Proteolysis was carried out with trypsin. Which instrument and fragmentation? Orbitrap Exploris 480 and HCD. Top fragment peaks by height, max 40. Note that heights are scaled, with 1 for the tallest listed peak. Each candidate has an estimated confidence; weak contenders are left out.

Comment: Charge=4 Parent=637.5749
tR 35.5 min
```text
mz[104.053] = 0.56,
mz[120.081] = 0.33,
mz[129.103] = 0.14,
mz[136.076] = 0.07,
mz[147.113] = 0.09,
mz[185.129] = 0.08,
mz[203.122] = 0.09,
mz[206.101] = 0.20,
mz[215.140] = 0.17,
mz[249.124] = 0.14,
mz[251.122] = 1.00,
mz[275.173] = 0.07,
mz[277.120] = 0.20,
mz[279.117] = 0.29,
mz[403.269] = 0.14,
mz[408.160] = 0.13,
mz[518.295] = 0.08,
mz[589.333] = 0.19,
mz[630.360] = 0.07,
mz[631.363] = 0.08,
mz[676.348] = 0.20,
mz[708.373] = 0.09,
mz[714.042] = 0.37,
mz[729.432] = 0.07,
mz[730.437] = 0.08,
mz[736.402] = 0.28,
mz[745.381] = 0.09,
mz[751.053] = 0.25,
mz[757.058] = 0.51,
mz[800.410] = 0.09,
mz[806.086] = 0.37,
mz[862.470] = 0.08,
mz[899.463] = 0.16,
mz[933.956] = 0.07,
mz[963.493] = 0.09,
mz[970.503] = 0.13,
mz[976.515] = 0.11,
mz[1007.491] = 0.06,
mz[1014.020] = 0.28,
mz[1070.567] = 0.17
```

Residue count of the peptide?
Its length is 21 residues.

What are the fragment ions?
immonium M = 104.053; immonium F = 120.081; y1-H2O = 129.103; immonium Y = 136.076; y1 = 147.113; int. LT = 215.140; int. FE-CO = 249.124; a2 = 251.122; y2 = 275.173; int. FE = 277.120; b2 = 279.117; y3 = 403.269; b3 = 408.160; y4 = 518.295; y5 = 589.333; y17^3 = 676.348; y18^3 = 714.042; y6 = 736.402; y19^3 = 757.058; y20^3 = 806.086; y7 = 899.463; y16^2 = 963.493; y8 = 970.503; y17^2 = 1014.020; y18^2 = 1070.567

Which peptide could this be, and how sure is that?
MFELTDNARKELEAYFADKQK
Est. probability: 99%

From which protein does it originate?
HesB family selenoprotein (DVU_1382, Q72CA2, Nitratidesulfovibrio vulgaris), residues 1 to 21.

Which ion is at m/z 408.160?
m/z 408.160 is assigned as b3, that is, the first 3 residues (MFE), charge 1+.

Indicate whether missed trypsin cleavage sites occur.
Yes; the enzyme missed 3, after R9, K10 and K19.

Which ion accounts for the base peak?
For m/z 251.122, the assignment is a2: the first 2 residues (MF), charge 1+, minus CO.